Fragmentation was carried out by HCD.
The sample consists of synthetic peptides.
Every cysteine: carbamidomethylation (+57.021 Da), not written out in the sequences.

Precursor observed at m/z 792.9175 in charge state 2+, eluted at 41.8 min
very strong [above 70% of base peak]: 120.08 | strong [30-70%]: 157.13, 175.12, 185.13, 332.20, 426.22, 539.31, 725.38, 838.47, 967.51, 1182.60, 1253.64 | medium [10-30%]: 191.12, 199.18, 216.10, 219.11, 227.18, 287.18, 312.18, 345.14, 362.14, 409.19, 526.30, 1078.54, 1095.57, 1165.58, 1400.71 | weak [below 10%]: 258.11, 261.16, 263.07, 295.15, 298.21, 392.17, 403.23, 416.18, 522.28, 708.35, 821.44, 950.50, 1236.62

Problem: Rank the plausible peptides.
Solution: ALFASQELWLNHR
Match probability: 99%
Competing matches: n/a

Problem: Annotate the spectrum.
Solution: 120.08 F immonium; 157.13 a2; 175.12 y1; 185.13 b2; 191.12 int FA-CO; 216.10 int SQ; 219.11 int FA; 258.11 int QE; 261.16 int LF; 295.15 y2-NH3; 312.18 y2; 332.20 b3; 345.14 int SQE; 403.23 b4; 409.19 y3-NH3; 416.18 int ASQE; 426.22 y3; 522.28 y4-NH3; 539.31 y4; 708.35 y5-NH3; 725.38 y5; 821.44 y6-NH3; 838.47 y6; 967.51 y7; 1078.54 y8-NH3; 1095.57 y8; 1165.58 y9-NH3; 1182.60 y9; 1236.62 y10-NH3; 1253.64 y10; 1400.71 y11